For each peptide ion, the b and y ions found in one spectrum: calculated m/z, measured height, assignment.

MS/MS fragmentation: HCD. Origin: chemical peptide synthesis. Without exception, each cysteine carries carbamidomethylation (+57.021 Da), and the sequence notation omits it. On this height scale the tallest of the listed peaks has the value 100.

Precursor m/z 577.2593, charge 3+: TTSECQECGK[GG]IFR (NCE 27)
203.103 (41) b2, 322.187 (23) y2, 339.208 (2) y4²⁺, 367.719 (3) y5²⁺, 419.177 (1) b4, 435.271 (24) y3, 447.734 (9) y6²⁺, 512.256 (3) y7²⁺, 576.285 (5) y8²⁺, 579.208 (2) b5
656.300 (48) y9²⁺, 677.409 (7) y4, 720.822 (11) y10²⁺, 734.431 (30) y5, 764.338 (100) y11²⁺, 814.861 (14) y12²⁺, 894.461 (35) y6, 1023.504 (22) y7, 1151.563 (10) y8, 1311.593 (5) y9

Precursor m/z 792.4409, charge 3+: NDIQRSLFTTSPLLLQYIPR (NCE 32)
175.119 (23) y1, 230.077 (14) b2, 272.172 (71) y2, 343.161 (15) b3, 385.256 (21) y3, 538.280 (17) b9²⁺, 548.319 (50) y4, 556.845 (24) y9²⁺, 676.378 (86) y5, 737.388 (9) b13²⁺
789.462 (100) y6, 827.437 (32) b7, 902.546 (50) y7, 974.505 (36) b8, 1015.630 (15) y8, 1017.081 (9) y17²⁺, 1075.553 (21) b9, 1112.683 (86) y9, 1176.601 (15) b10, 1199.715 (14) y10
1263.633 (48) b11

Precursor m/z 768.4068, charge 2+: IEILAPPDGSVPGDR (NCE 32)
175.119 (5) y1, 243.134 (34) b2, 356.218 (27) b3, 444.220 (11) y4, 450.215 (7) y9²⁺, 469.302 (5) b4, 498.741 (67) y10²⁺, 540.339 (2) b5, 543.289 (1) y5, 687.342 (19) y7
802.369 (7) y8, 899.422 (13) y9, 996.474 (100) y10, 1067.512 (21) y11, 1180.596 (8) y12, 1293.680 (3) y13